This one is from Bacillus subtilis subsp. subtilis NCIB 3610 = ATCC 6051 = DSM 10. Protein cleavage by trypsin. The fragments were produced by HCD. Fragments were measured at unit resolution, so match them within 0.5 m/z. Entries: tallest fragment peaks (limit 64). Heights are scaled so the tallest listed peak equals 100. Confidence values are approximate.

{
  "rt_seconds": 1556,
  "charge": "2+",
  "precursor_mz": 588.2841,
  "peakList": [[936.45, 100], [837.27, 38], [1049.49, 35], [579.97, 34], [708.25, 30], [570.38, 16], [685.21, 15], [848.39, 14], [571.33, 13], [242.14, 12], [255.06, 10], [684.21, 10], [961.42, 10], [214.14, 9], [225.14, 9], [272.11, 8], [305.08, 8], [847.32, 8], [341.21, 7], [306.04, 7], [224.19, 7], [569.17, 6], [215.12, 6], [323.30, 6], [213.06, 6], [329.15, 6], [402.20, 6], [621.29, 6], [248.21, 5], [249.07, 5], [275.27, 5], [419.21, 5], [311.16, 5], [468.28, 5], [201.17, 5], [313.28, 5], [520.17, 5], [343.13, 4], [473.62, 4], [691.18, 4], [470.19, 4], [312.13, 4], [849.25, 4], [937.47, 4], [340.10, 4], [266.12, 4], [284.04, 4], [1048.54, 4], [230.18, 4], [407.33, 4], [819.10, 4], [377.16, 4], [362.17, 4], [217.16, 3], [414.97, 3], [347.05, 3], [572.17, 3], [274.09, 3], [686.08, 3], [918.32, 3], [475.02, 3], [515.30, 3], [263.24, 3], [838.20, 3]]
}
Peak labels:
248.21	y2
305.08	y3
468.28	y4
569.17	y5
684.21	y6
847.32	y7
329.15	b3
708.25	b6
311.16	b3-H2O
691.18	b6-NH3
Best hit: QSLYDTYGTK
Estimated confidence: 0.95
Molecular formula: C52H78N12O19 | Calculated monoisotopic mass: 1174.5506 Da | Error: +2.6 ppm | Explained intensity: 15% | Cleavages seen: 6 of 9 | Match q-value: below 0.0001 | Precursor neutral mass: 1174.554 Da | Order taken from the database: Q1-L3, T9-K10